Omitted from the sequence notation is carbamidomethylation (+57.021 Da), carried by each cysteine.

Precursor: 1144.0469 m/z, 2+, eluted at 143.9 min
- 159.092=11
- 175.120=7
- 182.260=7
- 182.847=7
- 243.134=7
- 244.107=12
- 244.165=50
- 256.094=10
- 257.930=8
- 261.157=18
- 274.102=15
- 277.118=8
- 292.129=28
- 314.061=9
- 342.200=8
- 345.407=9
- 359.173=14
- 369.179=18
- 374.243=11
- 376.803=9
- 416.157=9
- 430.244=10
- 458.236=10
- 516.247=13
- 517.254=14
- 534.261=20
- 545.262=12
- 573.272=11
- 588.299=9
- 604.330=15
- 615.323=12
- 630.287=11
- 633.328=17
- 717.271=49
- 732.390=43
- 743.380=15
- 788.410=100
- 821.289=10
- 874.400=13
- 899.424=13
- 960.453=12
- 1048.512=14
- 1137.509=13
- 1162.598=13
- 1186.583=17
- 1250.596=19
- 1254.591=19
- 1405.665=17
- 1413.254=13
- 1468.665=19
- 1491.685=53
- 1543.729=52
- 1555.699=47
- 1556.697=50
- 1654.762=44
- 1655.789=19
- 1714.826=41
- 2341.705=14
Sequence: GSFLEVVSSMLM[+15.9949]EEQTELNK - 99%
Elemental formula: C97H159N23O36S2
Calculated monoisotopic mass: 2286.0760 Da
Share of listed intensity explained: 33%
Cleavages seen: 11 of 19
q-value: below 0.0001
Species: Bdellovibrio bacteriovorus
Measured neutral mass: 2286.079 Da
Stretches of unproven order: G1-F3, L4-E5, S9-M10, M12-E14, T16-E17, N19-K20
Explained peaks: 261.157 (y2) | 374.243 (y3) | 604.330 (y5) | 1137.509 (y9) | 1250.596 (y10) | 1468.665 (y12) | 1654.762 (y14) | 292.129 (b3) | 534.261 (b5) | 633.328 (b6) | 732.390 (b7) | 1555.699 (b14) | 516.247 (b5-18) | 615.323 (b6-18) | 342.200 (int(LEV)) | 1556.697 (b14 isotope)

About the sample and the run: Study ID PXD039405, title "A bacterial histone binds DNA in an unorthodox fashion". Peptides were produced with trypsin as the protease. Fragmentation method: HCD.